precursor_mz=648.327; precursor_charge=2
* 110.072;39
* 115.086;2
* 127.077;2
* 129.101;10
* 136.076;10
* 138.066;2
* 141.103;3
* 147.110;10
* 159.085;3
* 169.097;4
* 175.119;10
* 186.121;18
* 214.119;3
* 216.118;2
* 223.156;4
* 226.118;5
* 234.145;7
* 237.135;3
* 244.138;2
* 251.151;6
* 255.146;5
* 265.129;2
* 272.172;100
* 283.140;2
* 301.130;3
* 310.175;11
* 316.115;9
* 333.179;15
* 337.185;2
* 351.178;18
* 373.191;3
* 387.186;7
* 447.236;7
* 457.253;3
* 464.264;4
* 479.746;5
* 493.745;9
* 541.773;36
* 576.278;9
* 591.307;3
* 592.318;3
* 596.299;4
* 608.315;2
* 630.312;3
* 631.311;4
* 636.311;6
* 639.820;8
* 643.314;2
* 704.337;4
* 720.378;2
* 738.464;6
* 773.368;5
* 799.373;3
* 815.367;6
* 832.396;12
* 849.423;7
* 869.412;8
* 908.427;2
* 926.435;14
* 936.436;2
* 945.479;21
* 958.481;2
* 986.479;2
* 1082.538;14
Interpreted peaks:
mz,ion
310.175,y2 +YK
447.236,y3 +H
576.278,y4 +E
704.337,y5 +Q
832.396,y6 +Q
945.479,y7 +L
1082.538,y8 +H
541.773,y8^2+
591.307,y9^2+ +V
214.119,b2 +NV
351.178,b3 +H
464.264,b4 +L
592.318,b5 +Q
720.378,b6 +Q
849.423,b7 +E
986.479,b8 +H
493.745,b8^2+
815.367,y6-NH3
186.121,a2
958.481,a8
639.820,precursor-NH3^2+
223.156,int. HL-CO
237.135,int. VH
251.151,int. HL
301.130,int. HY
110.072,immonium H
136.076,immonium Y
Call: NVHLQQEHYK
Reliability: near certain
Other contenders: none
Elemental formula: C57H86N18O17
Matched intensity: 49%
Bond coverage: 8 of 9
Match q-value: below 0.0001
From protein: Aminopeptidase (ERAP1, A0A1L1RVF4)

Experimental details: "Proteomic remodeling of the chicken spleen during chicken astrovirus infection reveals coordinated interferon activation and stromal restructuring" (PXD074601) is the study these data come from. Taxonomy: Gallus gallus. Spleen homogenized in SDS buffer, FASP digestion with trypsin/LysC after TCEP reduction and MMTS alkylation; nanoAcquity UPLC RP-18 160 min gradient, Q Exactive, data-dependent top-12 MS/MS, label-free quantification. Experimental condition: strain: specific-pathogen-free White Leghorn; material: spleen; time: 4 days post-infection. Protease used: trypsin. The spectra were recorded on Q Exactive.